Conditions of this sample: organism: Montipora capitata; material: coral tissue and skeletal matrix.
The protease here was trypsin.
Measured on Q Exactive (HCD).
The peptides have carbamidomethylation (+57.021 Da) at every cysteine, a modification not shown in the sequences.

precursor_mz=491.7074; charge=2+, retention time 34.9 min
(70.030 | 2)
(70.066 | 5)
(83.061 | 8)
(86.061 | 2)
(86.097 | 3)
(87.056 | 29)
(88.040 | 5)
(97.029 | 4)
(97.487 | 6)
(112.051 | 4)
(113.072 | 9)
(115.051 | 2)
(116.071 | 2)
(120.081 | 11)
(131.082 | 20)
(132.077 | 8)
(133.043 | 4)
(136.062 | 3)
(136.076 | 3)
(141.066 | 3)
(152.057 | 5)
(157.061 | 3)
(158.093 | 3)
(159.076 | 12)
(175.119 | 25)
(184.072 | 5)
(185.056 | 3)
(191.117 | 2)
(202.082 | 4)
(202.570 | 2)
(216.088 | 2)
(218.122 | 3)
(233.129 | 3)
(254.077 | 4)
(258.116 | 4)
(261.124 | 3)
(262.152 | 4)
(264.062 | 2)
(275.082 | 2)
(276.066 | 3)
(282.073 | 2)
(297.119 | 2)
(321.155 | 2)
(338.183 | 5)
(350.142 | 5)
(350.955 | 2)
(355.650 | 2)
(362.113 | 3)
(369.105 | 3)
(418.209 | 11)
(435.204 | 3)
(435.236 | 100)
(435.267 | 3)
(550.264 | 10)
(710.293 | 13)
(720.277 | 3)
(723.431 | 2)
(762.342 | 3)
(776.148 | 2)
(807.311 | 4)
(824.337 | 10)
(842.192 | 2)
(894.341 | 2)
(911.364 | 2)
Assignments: 435.24 is y3; 87.06 is imm. N; 175.12 is y1; 131.08 is a2; 710.29 is y5; 159.08 is b2; 418.21 is y3-NH3; 550.26 is y4; 824.34 is y6; 88.04 is imm. D; 70.07 is imm. P; 184.07 is internal SN-H2O; 338.18 is y2; 133.04 is imm. C(cam); 807.31 is y6-NH3; 202.08 is internal SN; 233.13 is internal PY-CO; 141.07 is b2-H2O; 158.09 is y1-NH3; 136.08 is imm. Y; 261.12 is internal PY; 362.11 is internal SNC; 276.07 is internal CD; 911.36 is y7; 894.34 is y7-NH3; 321.16 is y2-NH3; 355.65 is y5(2+); 275.08 is internal NC
First choice: ASNCDPYR
Reliability: secure
Monoisotopic mass: 981.3974 Da
Mass error: +2.9 ppm
Intensity explained: 70%
Bonds covered: 7 of 7
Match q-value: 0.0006
Measured neutral mass: 981.400 Da
Peptide ends: one end was not made by the enzyme